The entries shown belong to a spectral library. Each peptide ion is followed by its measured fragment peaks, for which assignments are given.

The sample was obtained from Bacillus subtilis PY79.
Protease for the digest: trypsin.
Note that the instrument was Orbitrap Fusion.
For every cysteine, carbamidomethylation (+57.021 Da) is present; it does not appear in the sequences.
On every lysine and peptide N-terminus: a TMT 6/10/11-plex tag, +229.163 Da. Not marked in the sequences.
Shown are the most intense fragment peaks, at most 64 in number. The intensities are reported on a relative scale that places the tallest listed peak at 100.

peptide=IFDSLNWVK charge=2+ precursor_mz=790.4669
```text
110.07	1
120.08	2 <imm F>
136.08	1
150.10	1
150.12	1
159.09	3 <imm W>
176.16	4
188.16	4
220.19	1
230.17	42 <intact tag>
248.18	22
259.27	100
273.14	1 <int NW-CO>
301.13	1 <int NW>
315.26	13 <a1>
343.26	12 <b1>
376.28	18 <y1>
462.33	1 <a2>
475.35	10 <y2>
490.33	5 <b2>
533.37	1
605.35	22 <b3>
661.43	7 <y3>
664.39	1 <a4>
674.37	2 <b4-H2O>
692.38	12 <b4>
758.45	2 <y4-NH3>
775.47	8 <y4>
777.47	4 <a5>
787.45	2 <b5-H2O>
805.47	8 <b5>
874.49	1
888.55	2 <y5>
891.52	4 <a6>
919.51	20 <b6>
975.59	8 <y6>
1077.60	6 <a7>
1079.55	1
1090.61	3 <y7>
1105.59	8 <b7>
1150.62	2
1204.66	3 <b8>
1237.68	7 <y8>
1350.75	1
1404.78	3
1421.80	14
```
Certainty: 99%

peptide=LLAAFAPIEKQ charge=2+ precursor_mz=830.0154
```text
110.07	2
120.08	3 <imm F>
136.08	1
176.16	4
178.24	1
183.15	2
188.16	4
202.18	1
211.15	1
220.19	3
229.17	1
230.17	36 <intact tag>
248.18	85
259.27	100
260.22	1
264.18	2
313.25	1
315.26	12 <a1>
340.19	1 <int PIE>
343.26	20 <b1>
362.25	1
376.28	2
405.36	2
428.35	3 <a2>
455.08	3
456.34	18 <b2>
473.09	3
487.31	2 <y2-NH3>
499.38	2 <a3>
504.34	9 <y2>
527.38	17 <b3>
570.42	2 <a4>
598.42	19 <b4>
615.37	1 <y3-H2O>
633.38	6 <y3>
669.45	1
685.39	2
697.45	3 <int PIEK>
717.49	5 <a5>
742.99	1
745.48	16 <b5>
768.49	2
787.51	2
788.53	2 <a6>
813.49	2
816.52	13 <b6>
826.49	1 <y5-NH3>
843.52	25 <y5>
914.56	10 <y6>
986.59	1
1026.66	1 <b8>
1029.64	1
1061.62	5 <y7>
1132.66	6 <y8>
1155.70	1 <b9>
1203.70	4 <y9>
1316.78	3 <y10>
1355.84	1
1381.81	4
1409.80	5
1500.90	6
1522.88	1
1659.03	12 <precursor>
```
Certainty: 99%